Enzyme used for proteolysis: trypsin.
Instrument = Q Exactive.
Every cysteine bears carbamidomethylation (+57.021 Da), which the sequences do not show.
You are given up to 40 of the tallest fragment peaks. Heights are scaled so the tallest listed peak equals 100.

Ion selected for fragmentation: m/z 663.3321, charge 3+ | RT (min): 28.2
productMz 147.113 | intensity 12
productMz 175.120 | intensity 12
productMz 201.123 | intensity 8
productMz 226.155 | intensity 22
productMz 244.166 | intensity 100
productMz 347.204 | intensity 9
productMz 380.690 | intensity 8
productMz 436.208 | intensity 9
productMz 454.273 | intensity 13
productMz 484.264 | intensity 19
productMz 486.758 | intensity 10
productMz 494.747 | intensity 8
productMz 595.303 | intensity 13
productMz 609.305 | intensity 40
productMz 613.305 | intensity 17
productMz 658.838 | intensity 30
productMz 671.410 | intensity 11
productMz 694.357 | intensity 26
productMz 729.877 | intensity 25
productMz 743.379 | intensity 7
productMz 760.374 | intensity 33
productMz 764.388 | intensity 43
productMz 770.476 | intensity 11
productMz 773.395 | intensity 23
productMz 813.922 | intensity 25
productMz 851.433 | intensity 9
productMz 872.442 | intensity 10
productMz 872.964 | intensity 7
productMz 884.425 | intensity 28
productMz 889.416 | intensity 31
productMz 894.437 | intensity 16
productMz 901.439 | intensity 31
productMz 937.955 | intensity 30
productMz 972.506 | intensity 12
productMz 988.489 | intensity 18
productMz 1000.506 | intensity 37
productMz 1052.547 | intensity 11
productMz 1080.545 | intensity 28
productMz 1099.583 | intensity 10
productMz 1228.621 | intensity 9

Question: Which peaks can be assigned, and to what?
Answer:
y(1) +R 175.12
y(3) +TA 347.20
y(4) +H 484.26
y(5) +E 613.31
y(6) +F 760.37
y(6)^2+ 380.69
y(7) +E 889.42
y(8) +V 988.49
y(8)^2+ 494.75
y(16)^2+ 894.44
y(17)^2+ +S 937.96
b(2) +LS 201.12
b(7) 743.38
b(9) +TG 901.44
b(10) +V 1000.51
b(11) +V 1099.58
b(12) +E 1228.62
y(5)-H2O 595.30
y(7)-H2O^2+ 436.21
b(9)-NH3 884.43

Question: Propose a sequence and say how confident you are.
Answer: LSSSRPDTGVVEFEHTAR
Probability: 99%